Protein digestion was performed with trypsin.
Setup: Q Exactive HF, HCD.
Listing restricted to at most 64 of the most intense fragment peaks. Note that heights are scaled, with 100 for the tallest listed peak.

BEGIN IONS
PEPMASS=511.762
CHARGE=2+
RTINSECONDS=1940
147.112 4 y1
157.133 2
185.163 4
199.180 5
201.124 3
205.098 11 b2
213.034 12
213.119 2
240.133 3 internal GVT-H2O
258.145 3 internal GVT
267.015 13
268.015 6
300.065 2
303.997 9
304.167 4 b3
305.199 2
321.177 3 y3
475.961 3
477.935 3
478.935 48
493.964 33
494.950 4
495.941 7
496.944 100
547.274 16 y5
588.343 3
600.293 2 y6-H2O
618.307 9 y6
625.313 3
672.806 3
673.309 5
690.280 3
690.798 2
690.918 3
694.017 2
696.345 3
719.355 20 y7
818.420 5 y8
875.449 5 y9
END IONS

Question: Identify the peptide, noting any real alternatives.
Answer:
- FGVTAPESSK (almost certain, 99%)